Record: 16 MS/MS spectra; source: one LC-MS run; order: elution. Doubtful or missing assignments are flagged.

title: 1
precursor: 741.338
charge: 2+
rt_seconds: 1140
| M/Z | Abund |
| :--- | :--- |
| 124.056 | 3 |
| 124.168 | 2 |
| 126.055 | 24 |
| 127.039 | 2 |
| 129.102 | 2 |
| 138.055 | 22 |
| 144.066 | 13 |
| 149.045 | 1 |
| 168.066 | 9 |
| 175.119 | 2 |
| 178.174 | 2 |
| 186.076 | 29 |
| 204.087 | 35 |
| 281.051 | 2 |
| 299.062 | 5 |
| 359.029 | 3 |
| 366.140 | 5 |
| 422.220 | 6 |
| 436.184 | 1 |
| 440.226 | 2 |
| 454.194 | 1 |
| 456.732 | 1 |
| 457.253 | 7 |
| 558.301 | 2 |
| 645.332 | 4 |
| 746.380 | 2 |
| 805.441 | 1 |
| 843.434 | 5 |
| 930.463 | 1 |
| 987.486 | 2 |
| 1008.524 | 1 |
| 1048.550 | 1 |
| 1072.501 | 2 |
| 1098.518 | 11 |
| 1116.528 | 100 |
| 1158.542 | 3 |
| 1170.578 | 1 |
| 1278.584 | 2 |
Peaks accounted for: {"175.119": "y1 +R", "457.253": "y5", "558.301": "y6 +T", "645.332": "y7 +S", "746.380": "y8 +T", "843.434": "y9 +P", "422.220": "y9(2+)", "930.463": "y10 +S", "987.486": "y11 +G", "440.226": "y5-17", "456.732": "y10-18(2+)", "454.194": "b5-18", "138.055": "ox HexNAc fragment", "144.066": "ox HexNAc fragment", "168.066": "ox HexNAc-2H2O", "186.076": "ox HexNAc-H2O", "204.087": "ox HexNAc", "366.140": "ox HexHexNAc", "1116.528": "Y0"}
Interpretation: EGSPTSTPGGAR plus O-linked sugar of composition HexNAc1Hex1 (+365.132 Da), site not determined, probability 0.90
Neutral mass: 1480.661 Da

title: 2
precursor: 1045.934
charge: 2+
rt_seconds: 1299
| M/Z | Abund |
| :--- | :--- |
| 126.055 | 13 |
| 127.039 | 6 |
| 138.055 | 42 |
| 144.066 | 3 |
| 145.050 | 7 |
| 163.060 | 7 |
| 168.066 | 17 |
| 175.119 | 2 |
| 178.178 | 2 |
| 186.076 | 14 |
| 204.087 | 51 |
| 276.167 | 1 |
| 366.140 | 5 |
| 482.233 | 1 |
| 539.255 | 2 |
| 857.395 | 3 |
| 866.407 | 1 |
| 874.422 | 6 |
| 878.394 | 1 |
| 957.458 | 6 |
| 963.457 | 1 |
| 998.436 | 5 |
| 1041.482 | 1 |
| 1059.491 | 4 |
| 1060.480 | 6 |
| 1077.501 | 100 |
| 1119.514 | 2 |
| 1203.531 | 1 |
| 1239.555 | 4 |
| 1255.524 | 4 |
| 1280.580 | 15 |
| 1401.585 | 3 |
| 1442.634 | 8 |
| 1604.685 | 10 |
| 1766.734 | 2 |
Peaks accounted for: {"175.119": "y1 +R", "276.167": "y2 +T", "138.055": "ox HexNAc fragment", "144.066": "ox HexNAc fragment", "168.066": "ox HexNAc-2H2O", "186.076": "ox HexNAc-H2O", "204.087": "ox HexNAc", "366.140": "ox HexHexNAc", "539.255": "Y1(2+)", "874.422": "Y0", "1077.501": "Y1", "1280.580": "Y2", "1442.634": "Y3", "1604.685": "Y4", "1766.734": "Y5"}
Interpretation: NPC(cam)NITR, glycosylated (about 1216 Da of glycan, composition uncertain), probability 0.90
Neutral mass: 2089.853 Da

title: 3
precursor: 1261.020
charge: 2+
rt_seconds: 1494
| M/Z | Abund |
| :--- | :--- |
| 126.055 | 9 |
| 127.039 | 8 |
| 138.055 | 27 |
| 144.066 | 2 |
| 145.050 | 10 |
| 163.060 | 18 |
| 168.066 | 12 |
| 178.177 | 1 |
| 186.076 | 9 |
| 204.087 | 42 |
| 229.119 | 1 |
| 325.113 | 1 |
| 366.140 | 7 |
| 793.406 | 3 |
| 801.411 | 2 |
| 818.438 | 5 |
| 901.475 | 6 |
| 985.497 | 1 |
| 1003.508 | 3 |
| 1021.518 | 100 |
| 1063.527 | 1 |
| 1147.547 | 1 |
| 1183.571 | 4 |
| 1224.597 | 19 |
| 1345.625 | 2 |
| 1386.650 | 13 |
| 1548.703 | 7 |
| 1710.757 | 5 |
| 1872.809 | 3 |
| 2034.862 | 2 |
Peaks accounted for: none
Interpretation: no confident match
Neutral mass: 2520.025 Da

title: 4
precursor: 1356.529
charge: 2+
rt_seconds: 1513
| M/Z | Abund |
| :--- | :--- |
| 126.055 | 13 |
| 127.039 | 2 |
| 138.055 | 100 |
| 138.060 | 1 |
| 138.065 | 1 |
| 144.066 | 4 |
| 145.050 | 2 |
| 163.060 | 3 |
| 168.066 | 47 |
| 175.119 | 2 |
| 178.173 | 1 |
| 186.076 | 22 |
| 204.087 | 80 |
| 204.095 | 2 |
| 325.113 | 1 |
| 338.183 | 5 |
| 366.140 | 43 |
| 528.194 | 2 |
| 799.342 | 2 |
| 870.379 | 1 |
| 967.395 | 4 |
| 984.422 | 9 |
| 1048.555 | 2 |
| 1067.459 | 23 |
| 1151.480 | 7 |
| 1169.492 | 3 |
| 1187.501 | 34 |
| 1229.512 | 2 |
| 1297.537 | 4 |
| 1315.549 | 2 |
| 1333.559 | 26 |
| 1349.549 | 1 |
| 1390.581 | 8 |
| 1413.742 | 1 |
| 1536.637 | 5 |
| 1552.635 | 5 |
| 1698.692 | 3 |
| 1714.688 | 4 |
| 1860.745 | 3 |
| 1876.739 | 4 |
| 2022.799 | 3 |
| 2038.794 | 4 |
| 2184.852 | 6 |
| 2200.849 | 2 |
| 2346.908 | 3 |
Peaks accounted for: {"175.119": "y1 +R", "338.183": "y2 +Y", "799.342": "y6", "870.379": "y7 +A", "138.055": "ox HexNAc fragment", "144.066": "ox HexNAc fragment", "168.066": "ox HexNAc-2H2O", "186.076": "ox HexNAc-H2O", "204.087": "ox HexNAc", "366.140": "ox HexHexNAc", "528.194": "ox Hex2HexNAc", "984.422": "Y0", "1187.501": "Y1", "1333.559": "Y1+Fuc", "1390.581": "Y2", "1536.637": "Y2+Fuc", "1552.635": "Y3", "1714.688": "Y4", "1876.739": "Y5"}
Interpretation: N(HexNAc3Hex6Fuc1)ASNMEYR, probability 0.90
Neutral mass: 2711.043 Da

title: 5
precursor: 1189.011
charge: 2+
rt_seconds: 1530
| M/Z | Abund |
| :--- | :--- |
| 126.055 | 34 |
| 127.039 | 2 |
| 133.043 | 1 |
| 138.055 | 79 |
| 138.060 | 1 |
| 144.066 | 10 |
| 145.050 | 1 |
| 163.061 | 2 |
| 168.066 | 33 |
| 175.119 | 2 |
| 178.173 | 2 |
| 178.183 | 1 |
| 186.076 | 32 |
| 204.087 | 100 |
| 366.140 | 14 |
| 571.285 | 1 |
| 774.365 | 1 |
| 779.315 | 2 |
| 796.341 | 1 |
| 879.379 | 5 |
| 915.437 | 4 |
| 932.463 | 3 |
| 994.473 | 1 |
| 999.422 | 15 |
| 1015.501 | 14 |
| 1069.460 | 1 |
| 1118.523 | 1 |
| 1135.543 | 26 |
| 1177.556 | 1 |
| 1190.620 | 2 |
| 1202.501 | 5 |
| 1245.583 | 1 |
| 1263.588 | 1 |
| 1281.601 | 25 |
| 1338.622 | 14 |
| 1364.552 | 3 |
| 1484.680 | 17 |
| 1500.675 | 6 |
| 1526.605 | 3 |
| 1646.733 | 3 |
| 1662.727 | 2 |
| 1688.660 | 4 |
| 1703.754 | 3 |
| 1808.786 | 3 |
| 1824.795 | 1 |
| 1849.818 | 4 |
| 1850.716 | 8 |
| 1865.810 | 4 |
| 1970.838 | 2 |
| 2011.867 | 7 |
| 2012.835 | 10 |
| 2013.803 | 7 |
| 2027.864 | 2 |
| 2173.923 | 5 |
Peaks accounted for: none
Interpretation: unassigned
Neutral mass: 2376.007 Da

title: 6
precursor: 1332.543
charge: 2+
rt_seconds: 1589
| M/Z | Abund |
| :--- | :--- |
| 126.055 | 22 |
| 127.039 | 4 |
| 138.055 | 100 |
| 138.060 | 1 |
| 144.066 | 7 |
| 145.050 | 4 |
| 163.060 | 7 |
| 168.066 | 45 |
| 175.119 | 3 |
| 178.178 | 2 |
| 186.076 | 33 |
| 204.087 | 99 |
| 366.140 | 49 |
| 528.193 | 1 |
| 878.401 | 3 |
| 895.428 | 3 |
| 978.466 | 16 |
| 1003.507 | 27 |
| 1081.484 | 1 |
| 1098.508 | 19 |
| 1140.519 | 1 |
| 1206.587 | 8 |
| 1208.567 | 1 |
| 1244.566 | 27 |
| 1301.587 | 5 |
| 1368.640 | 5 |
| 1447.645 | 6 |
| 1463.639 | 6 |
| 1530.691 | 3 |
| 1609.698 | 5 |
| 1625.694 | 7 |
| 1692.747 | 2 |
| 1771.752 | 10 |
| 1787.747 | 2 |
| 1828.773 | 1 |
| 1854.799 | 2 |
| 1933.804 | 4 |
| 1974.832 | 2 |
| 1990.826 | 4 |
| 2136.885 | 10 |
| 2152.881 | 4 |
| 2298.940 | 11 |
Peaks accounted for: none
Interpretation: no reliable match
Neutral mass: 2663.071 Da

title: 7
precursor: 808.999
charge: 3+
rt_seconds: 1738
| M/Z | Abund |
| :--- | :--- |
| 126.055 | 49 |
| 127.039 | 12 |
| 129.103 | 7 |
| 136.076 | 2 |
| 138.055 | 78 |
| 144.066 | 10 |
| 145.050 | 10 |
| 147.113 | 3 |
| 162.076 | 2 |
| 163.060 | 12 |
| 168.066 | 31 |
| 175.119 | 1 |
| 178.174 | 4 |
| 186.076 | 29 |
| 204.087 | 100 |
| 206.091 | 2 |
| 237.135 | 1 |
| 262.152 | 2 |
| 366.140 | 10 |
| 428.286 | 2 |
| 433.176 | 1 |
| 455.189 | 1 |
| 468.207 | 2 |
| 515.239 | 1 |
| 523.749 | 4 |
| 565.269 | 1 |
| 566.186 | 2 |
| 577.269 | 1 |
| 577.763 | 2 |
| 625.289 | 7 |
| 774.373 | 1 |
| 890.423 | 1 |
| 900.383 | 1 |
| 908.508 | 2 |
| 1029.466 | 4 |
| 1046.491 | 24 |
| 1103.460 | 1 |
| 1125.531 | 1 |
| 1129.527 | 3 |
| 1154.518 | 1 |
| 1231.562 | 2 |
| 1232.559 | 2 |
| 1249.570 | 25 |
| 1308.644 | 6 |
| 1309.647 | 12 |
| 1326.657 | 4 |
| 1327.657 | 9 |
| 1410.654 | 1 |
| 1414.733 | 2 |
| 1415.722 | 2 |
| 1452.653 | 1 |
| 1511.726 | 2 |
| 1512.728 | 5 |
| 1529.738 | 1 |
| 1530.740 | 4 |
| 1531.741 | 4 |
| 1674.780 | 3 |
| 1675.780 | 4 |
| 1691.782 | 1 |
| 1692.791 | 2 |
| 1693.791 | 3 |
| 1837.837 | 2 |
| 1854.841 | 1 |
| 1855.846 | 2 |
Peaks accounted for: {"147.113": "y1 +K", "774.373": "y6", "900.383": "b8", "129.103": "y1-18", "138.055": "ox HexNAc fragment", "144.066": "ox HexNAc fragment", "168.066": "ox HexNAc-2H2O", "186.076": "ox HexNAc-H2O", "204.087": "ox HexNAc", "366.140": "ox HexHexNAc", "523.749": "Y0(2+)", "625.289": "Y1(2+)", "1046.491": "Y0", "1249.570": "Y1", "1452.653": "Y2"}
Interpretation: N(HexNAc2Hex6)GTHFDIDK, probability 0.90
Neutral mass: 2423.975 Da

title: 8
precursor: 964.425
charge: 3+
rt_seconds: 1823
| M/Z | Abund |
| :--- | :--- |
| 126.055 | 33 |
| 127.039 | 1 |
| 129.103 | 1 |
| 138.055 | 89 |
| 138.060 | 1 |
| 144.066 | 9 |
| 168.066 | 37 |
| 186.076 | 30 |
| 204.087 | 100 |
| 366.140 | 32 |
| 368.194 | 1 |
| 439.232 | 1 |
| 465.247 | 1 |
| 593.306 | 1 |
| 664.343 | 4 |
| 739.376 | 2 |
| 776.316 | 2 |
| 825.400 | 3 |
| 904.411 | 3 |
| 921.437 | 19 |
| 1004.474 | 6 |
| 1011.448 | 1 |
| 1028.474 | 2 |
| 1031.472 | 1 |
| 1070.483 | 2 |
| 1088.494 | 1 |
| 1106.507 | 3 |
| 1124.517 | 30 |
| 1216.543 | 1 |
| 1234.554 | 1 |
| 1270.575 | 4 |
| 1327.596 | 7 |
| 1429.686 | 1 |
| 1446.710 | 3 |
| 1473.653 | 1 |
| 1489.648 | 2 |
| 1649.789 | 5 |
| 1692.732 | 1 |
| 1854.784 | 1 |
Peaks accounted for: none
Interpretation: unassigned
Neutral mass: 2890.253 Da

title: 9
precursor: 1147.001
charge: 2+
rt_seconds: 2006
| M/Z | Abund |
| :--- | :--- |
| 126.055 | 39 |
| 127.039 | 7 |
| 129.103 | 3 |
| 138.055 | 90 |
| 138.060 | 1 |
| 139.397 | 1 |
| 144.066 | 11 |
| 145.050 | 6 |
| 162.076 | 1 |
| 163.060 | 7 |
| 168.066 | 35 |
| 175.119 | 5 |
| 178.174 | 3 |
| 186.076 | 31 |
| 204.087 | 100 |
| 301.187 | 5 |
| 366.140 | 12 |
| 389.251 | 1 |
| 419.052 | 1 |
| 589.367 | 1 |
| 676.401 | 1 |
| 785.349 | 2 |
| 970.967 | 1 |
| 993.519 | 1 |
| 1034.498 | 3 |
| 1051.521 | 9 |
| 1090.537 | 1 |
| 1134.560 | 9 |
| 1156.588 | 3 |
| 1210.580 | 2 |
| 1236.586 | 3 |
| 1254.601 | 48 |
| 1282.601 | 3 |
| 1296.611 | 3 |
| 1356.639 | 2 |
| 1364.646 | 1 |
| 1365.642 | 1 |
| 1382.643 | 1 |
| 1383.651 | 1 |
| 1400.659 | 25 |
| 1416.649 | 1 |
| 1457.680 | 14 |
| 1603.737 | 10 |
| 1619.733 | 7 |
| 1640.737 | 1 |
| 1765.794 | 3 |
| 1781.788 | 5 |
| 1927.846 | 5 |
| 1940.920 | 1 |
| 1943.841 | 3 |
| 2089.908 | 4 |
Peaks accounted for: {"175.119": "y1 +R", "389.251": "y3 +TL", "589.367": "y5 +SL", "676.401": "y6 +S", "138.055": "ox HexNAc fragment", "144.066": "ox HexNAc fragment", "168.066": "ox HexNAc-2H2O", "186.076": "ox HexNAc-H2O", "204.087": "ox HexNAc", "366.140": "ox HexHexNAc", "1051.521": "Y0", "1254.601": "Y1", "1400.659": "Y1+Fuc", "1457.680": "Y2", "1603.737": "Y2+Fuc", "1619.733": "Y3", "1781.788": "Y4", "1943.841": "Y5"}
Interpretation: TC(cam)NSSLTLR carrying about 1241 Da of N-glycan of unsettled composition, probability 0.90
Neutral mass: 2291.987 Da

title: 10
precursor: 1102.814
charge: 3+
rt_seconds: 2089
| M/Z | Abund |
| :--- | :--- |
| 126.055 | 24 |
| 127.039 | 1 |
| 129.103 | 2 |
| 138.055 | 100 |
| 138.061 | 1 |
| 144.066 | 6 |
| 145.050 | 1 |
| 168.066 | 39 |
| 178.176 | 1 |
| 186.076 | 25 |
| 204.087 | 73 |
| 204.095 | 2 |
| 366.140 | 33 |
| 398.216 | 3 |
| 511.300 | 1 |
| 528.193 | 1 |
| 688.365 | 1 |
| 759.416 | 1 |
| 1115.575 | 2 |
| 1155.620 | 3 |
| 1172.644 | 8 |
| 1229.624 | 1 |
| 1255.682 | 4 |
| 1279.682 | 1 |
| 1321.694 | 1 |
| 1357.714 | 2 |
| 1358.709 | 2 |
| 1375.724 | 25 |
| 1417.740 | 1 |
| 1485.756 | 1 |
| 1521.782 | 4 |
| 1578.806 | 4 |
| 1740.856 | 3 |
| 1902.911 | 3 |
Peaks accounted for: {"398.216": "y3 +HNK", "511.300": "y4 +L", "759.416": "y6 +TF", "129.103": "y1-18", "138.055": "ox HexNAc fragment", "144.066": "ox HexNAc fragment", "168.066": "ox HexNAc-2H2O", "186.076": "ox HexNAc-H2O", "204.087": "ox HexNAc", "366.140": "ox HexHexNAc", "528.193": "ox Hex2HexNAc", "688.365": "Y1(2+)", "1172.644": "Y0", "1375.724": "Y1", "1521.782": "Y1+Fuc", "1578.806": "Y2", "1740.856": "Y3", "1902.911": "Y4"}
Interpretation: LVN(HexNAc5Hex6Fuc1)STFLHNK, probability 0.90
Neutral mass: 3305.420 Da

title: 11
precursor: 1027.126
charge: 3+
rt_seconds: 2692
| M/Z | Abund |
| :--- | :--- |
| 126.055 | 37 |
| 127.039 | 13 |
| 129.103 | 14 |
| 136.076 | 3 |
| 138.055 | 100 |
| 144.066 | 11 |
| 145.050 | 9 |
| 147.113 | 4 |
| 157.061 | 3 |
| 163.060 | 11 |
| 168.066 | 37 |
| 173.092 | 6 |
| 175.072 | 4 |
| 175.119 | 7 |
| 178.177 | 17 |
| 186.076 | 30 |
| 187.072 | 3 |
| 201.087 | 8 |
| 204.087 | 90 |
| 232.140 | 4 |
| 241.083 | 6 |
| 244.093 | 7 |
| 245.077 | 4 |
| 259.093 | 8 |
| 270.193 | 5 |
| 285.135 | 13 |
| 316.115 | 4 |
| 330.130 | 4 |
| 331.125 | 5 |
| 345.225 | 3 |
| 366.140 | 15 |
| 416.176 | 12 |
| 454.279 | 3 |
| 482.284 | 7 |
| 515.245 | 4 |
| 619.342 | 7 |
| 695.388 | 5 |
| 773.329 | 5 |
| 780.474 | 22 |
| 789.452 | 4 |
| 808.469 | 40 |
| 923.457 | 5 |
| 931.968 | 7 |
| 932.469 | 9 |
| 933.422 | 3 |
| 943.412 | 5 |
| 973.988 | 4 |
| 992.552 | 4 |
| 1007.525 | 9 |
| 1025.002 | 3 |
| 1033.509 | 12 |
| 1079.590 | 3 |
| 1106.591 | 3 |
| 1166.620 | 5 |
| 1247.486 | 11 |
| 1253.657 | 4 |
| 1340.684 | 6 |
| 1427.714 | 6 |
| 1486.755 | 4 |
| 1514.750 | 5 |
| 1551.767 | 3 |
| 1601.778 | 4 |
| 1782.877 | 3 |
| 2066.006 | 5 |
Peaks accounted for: {"175.119": "y1 +R", "232.140": "y2 +G", "345.225": "y3 +I", "482.284": "y4 +H", "619.342": "y5 +H", "789.452": "y7 +AV", "1007.525": "y9 +SM", "1106.591": "y10 +V", "285.135": "b2 +FH", "416.176": "b3 +M", "515.245": "b4 +V", "138.055": "ox HexNAc fragment", "144.066": "ox HexNAc fragment", "168.066": "ox HexNAc-2H2O", "186.076": "ox HexNAc-H2O", "204.087": "ox HexNAc", "366.140": "ox HexHexNAc", "931.968": "Y0(2+)", "1033.509": "Y1(2+)", "2066.006": "Y1", "932.469": "Y0(2+) M+1"}
Interpretation: FHMVQN(HexNAc2Hex5)VSMAVHHIGR, probability 0.90
Neutral mass: 3078.356 Da

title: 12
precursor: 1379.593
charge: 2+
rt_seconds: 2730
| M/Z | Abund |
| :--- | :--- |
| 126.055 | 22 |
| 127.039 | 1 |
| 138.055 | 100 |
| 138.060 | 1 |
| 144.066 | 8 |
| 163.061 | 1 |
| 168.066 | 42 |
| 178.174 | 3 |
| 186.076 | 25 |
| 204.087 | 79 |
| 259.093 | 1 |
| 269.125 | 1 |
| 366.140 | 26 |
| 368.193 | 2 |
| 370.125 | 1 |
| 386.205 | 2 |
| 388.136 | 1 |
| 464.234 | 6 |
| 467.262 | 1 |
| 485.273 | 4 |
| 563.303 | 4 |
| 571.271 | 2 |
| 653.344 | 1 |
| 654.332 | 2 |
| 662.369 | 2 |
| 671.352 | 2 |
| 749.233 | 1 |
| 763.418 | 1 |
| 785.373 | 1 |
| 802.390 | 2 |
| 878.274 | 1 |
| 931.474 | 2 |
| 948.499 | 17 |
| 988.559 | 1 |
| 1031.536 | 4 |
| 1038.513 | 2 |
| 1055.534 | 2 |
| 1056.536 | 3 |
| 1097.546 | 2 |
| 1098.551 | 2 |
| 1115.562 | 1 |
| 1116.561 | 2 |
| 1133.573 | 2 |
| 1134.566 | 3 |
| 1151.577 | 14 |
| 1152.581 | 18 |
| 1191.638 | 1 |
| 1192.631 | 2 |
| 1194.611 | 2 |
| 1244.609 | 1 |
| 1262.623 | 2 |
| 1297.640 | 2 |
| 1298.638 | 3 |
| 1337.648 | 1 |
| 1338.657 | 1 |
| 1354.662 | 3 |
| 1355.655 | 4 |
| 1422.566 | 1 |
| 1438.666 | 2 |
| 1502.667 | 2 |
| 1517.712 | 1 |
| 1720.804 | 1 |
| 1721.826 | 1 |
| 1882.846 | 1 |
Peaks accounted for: {"464.234": "y3 +WMK", "563.303": "y4 +V", "662.369": "y5 +V", "763.418": "y6 +T", "386.205": "b4", "485.273": "b5 +V", "671.352": "b6 +W", "802.390": "b7 +M", "269.125": "b3-18", "368.193": "b4-18", "467.262": "b5-18", "653.344": "b6-18", "654.332": "b6-17", "785.373": "b7-17", "138.055": "ox HexNAc fragment", "144.066": "ox HexNAc fragment", "168.066": "ox HexNAc-2H2O", "186.076": "ox HexNAc-H2O", "204.087": "ox HexNAc", "366.140": "ox HexHexNAc", "948.499": "Y0", "1151.577": "Y1", "1297.640": "Y1+Fuc", "1354.662": "Y2", "1152.581": "Y1 M+1", "1298.638": "Y1+Fuc M+1", "1355.655": "Y2 M+1"}
Interpretation: N(HexNAc5Hex4Fuc1)ATVVWMK, probability 0.90
Neutral mass: 2757.171 Da

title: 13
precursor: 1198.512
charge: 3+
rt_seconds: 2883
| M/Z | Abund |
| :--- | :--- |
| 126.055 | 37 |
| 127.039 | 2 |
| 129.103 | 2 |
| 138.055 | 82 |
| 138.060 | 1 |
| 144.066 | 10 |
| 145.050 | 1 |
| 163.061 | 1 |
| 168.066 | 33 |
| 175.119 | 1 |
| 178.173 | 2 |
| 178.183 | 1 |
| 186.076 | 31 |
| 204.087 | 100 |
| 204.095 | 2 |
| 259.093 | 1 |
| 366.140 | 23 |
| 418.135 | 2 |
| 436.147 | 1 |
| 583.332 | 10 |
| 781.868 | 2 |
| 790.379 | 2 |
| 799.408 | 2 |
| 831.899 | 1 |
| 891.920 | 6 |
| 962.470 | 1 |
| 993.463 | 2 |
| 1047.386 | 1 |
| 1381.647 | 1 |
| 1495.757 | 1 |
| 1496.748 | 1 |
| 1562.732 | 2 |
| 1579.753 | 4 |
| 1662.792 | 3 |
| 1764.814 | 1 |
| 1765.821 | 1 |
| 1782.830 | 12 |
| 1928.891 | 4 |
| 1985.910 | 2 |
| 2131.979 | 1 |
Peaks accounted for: {"175.119": "y1 +R", "583.332": "y5", "799.408": "y7 +TD", "962.470": "y8 +Y", "138.055": "ox HexNAc fragment", "144.066": "ox HexNAc fragment", "168.066": "ox HexNAc-2H2O", "186.076": "ox HexNAc-H2O", "204.087": "ox HexNAc", "366.140": "ox HexHexNAc", "790.379": "Y0(2+)", "891.920": "Y1(2+)", "993.463": "Y2(2+)", "1579.753": "Y0", "1782.830": "Y1", "1928.891": "Y1+Fuc", "1985.910": "Y2", "2131.979": "Y2+Fuc"}
Interpretation: IQDFN(HexNAc6Hex4Fuc1)YTDHTLGR isolated at M+1, probability 0.90
Neutral mass: 3592.514 Da (M+1 peak)

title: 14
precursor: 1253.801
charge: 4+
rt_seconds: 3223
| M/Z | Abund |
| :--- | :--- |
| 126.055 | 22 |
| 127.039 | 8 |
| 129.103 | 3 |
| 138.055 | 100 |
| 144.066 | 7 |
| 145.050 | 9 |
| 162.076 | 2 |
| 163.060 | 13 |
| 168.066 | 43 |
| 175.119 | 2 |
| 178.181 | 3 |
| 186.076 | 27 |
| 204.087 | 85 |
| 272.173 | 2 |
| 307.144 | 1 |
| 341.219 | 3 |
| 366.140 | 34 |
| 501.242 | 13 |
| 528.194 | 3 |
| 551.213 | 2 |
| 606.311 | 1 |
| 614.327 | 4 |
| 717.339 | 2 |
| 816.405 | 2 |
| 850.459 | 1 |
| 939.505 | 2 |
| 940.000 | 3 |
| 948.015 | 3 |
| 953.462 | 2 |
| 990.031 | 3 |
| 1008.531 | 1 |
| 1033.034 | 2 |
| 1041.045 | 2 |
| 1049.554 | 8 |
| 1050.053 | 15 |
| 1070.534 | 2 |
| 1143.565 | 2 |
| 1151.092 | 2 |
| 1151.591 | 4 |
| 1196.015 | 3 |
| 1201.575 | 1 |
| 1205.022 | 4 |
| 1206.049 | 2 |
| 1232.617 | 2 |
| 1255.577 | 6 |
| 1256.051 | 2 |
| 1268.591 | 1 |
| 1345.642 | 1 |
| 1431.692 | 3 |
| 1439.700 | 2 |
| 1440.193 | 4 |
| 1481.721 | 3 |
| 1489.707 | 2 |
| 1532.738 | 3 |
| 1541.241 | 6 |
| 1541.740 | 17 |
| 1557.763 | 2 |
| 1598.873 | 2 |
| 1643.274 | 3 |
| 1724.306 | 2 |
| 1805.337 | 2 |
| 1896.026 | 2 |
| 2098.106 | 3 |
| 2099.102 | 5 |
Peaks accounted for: none
Interpretation: no confident match
Neutral mass: 5011.175 Da

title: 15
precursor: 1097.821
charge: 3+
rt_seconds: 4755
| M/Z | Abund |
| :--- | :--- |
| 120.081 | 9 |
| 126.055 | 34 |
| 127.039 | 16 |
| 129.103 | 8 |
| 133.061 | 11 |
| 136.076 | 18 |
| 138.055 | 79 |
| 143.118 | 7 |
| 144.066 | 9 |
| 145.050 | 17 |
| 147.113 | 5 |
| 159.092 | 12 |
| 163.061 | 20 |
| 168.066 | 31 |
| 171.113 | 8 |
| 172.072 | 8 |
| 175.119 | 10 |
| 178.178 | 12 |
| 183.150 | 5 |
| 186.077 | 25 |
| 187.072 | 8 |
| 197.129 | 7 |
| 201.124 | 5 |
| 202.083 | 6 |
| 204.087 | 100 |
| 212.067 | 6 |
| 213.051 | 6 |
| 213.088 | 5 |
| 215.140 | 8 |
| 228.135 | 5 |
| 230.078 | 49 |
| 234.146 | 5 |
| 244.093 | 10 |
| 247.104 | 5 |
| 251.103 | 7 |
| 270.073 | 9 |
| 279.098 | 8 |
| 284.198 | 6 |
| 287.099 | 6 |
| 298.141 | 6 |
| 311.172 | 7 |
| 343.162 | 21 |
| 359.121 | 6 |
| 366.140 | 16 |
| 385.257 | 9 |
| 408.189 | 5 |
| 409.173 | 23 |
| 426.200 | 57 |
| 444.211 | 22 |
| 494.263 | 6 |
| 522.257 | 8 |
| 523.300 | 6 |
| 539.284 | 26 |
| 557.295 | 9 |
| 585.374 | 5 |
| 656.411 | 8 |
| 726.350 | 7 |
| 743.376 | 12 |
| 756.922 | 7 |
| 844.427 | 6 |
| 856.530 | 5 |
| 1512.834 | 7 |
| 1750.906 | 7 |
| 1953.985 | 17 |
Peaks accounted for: {"175.119": "y1 +R", "385.257": "y3 +PL", "585.374": "y5 +SL", "656.411": "y6 +A", "856.530": "y8 +SL", "279.098": "b2 +DY", "251.103": "a2", "138.055": "ox HexNAc fragment", "144.066": "ox HexNAc fragment", "168.066": "ox HexNAc-2H2O", "186.077": "ox HexNAc-H2O", "204.087": "ox HexNAc", "366.140": "ox HexHexNAc", "1750.906": "Y0", "1953.985": "Y1", "444.211": "internal INES", "136.076": "imm. Y"}
Interpretation: DYYPIN(HexNAc2Hex7)ESLASLPLR, probability 0.90
Neutral mass: 3290.441 Da

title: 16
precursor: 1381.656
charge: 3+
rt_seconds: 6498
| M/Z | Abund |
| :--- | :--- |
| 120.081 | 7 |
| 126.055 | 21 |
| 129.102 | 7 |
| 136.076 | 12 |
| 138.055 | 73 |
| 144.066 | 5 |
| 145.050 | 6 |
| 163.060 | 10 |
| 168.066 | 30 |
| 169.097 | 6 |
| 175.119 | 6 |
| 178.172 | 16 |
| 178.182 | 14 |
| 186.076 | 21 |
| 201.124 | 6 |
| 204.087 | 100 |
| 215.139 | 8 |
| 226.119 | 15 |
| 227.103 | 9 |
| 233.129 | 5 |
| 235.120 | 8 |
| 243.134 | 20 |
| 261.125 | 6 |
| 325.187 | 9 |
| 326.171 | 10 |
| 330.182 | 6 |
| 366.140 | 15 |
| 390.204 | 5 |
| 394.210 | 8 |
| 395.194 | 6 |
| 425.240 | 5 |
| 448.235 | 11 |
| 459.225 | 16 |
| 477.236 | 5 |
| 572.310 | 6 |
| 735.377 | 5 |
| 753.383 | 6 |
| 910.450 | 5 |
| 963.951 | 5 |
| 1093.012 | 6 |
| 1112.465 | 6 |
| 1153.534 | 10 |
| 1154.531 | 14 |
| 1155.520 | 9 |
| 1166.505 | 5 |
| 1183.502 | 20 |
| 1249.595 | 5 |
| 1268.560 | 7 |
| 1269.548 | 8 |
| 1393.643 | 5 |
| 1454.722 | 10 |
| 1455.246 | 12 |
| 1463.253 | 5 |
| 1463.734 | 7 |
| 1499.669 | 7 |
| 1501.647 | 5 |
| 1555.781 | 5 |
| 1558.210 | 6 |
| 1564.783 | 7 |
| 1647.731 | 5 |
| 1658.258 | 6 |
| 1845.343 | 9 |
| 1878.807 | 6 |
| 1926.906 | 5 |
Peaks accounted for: none
Interpretation: none found
Neutral mass: 4141.946 Da

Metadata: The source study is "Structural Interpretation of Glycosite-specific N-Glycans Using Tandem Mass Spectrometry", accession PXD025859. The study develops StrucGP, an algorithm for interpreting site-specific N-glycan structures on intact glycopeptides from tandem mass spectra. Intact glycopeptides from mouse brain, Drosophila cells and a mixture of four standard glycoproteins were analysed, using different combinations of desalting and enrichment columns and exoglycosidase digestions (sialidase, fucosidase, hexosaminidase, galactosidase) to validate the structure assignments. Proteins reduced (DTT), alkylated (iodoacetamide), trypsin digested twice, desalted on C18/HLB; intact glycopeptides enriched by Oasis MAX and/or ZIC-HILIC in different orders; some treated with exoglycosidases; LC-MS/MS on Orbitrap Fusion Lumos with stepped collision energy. Sample details: organism: Mus musculus; material: brain; treatment: sialidase. Proteolysis was carried out with trypsin. Tandem mass spectra were obtained on Orbitrap Fusion Lumos by means of HCD fragmentation.